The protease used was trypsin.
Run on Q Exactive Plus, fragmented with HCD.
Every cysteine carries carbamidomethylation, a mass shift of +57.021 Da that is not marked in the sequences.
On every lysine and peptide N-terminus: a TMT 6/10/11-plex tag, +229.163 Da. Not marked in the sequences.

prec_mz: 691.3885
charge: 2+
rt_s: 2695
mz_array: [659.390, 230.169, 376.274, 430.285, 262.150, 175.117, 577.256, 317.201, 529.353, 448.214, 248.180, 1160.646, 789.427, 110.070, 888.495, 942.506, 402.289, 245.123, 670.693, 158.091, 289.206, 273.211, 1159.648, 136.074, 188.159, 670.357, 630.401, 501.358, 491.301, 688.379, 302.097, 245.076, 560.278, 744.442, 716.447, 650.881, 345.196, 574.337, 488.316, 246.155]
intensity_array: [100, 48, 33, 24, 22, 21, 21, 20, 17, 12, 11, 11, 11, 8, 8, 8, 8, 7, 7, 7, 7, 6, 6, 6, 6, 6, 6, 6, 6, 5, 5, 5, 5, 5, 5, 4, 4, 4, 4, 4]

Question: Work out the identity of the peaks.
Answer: y1 = 376.274, y2 = 491.301, b1 = 317.201, b2 = 430.285, b3 = 529.353, b4 = 630.401, b5 = 744.442, y3-CH4SO = 574.337, y4-CH4SO = 688.379, y5-CH4SO = 789.427, y6-CH4SO = 888.495, b7-CH4SO = 942.506, a1 = 289.206, a2 = 402.289, a3 = 501.358, a5 = 716.447, precursor-CH4SO^2+ = 659.390, tag ion = 230.169

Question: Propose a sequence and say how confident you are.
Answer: SLVTNM[Oxidation]DK (almost certain, 99%)